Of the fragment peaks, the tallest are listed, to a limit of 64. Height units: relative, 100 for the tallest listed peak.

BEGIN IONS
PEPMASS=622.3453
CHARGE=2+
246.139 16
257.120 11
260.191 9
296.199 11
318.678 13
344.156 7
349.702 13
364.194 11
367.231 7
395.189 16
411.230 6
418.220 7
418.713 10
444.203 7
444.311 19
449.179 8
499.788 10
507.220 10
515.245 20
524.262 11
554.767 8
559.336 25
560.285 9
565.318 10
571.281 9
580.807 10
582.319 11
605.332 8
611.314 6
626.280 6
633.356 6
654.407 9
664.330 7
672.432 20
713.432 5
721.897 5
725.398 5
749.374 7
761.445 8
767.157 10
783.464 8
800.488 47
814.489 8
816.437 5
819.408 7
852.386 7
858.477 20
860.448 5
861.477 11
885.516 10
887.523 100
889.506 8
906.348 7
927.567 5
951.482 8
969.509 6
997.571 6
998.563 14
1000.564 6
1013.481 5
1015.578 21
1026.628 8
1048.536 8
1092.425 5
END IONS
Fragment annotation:
887.523 y8
800.488 y7
559.336 y5
1015.578 y9
672.432 y6
444.311 y4
998.563 y9-NH3
499.788 y9-NH3 2+
654.407 y6-H2O
783.464 y7-NH3
344.156 internal QSQ
444.203 b4
997.571 y9-H2O
Peptide: DLQSQIDALIK
Probability correct: 99%
Other contenders: none
Elemental formula: C54H94N14O19
Precursor mass error: -4.8 ppm
Matched intensity: 39%
Bond coverage: 6 of 10

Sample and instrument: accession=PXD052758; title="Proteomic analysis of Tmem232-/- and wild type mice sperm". Derived from Mus musculus. Sample details: material: sperm from caudal epididymis; time: 8 weeks old; multiplexed genotypes: Tmem232 knockout and wild type. Digestion: trypsin. The spectra were recorded on timsTOF Pro. Note that fragments of known charge are reported as if singly charged.